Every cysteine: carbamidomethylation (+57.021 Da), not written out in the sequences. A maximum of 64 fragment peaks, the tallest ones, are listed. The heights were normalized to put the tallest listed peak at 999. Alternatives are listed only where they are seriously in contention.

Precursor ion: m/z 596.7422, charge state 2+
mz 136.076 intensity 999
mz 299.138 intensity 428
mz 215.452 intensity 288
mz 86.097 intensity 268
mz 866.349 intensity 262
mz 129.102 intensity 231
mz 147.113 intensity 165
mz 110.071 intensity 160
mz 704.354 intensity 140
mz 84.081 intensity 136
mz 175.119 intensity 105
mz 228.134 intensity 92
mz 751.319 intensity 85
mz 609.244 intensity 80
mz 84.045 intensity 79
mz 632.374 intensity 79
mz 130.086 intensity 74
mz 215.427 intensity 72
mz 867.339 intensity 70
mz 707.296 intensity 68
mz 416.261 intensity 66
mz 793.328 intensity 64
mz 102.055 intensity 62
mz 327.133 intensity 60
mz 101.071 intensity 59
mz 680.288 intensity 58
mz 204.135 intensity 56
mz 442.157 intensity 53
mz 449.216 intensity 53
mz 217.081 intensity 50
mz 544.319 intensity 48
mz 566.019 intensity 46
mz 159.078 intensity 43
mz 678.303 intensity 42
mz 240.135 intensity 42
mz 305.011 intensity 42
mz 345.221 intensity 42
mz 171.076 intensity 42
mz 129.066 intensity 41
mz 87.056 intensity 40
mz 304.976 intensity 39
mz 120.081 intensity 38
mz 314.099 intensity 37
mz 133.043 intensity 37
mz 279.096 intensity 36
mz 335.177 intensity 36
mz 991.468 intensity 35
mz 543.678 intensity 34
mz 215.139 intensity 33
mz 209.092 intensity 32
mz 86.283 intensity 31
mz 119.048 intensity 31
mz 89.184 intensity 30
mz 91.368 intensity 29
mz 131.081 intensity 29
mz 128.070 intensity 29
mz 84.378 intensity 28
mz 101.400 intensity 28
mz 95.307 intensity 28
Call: YYDAACNGMK
Chance of being right: 0.99
Modifications: only the fixed ones
Theoretical neutral mass: 1191.4689 Da
Bond coverage: 7 of 9
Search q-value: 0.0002
Measured neutral mass: 1191.470 Da
Fragment assignments:
| m/z | ion |
|---|---|
| 84.08 | K-NH3 immonium |
| 87.06 | N immonium |
| 129.10 | y1-H2O |
| 130.09 | y1-NH3 |
| 133.04 | C(cam) immonium |
| 136.08 | Y immonium |
| 147.11 | y1 |
| 279.10 | internal YD |
| 299.14 | a2 |
| 327.13 | b2 |
| 335.18 | y3 |
| 442.16 | b3 |
| 449.22 | y4 |
| 609.24 | y5 |
| 680.29 | y6 |
| 751.32 | y7 |
| 866.35 | y8 |

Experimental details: Cleavage enzyme: trypsin. Recorded with HCD fragmentation (instrument: Q Exactive HF-X).